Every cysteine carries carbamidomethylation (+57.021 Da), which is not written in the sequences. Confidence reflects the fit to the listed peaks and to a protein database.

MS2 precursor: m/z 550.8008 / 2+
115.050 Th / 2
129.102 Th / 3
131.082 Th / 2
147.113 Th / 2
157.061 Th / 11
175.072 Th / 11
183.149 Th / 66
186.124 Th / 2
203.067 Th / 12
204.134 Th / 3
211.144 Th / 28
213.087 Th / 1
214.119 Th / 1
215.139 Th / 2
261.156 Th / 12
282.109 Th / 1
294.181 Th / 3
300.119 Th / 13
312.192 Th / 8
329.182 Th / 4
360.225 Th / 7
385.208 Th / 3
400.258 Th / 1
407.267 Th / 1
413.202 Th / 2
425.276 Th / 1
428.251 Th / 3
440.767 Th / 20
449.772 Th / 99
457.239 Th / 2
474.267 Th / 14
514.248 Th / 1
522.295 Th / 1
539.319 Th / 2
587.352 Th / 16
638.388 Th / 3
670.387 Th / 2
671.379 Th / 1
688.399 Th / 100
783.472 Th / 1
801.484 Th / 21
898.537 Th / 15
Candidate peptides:
1) SDPITLNVGGK: 0.99
PTMs: none
Formula: C47H81N13O17
Calculated mass: 1099.5873 Da
Bond coverage: 9 of 10
Neutral mass: 1099.587 Da
Matched peaks:
mz,ion
115.050,internal GG
129.102,y1-H2O
147.113,y1
175.072,a2
183.149,internal PI-CO
186.124,y2-H2O
203.067,b2
204.134,y2
211.144,internal PI
213.087,internal DP
214.119,internal NV
215.139,internal IT
261.156,y3
282.109,b3-H2O
294.181,y6++
300.119,b3
312.192,internal PIT
329.182,internal TLN
360.225,y4
385.208,a4
413.202,b4
425.276,internal PITL
428.251,internal TLNV
440.767,y9-H2O++
449.772,y9++
457.239,y5-NH3
474.267,y5
514.248,b5
539.319,internal PITLN
587.352,y6
638.388,internal PITLNV
670.387,y7-H2O
671.379,y7-NH3
688.399,y7
783.472,y8-H2O
801.484,y8
898.537,y9

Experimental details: The sample: run type: standard. Fragmentation = HCD. Source: synthetic peptides.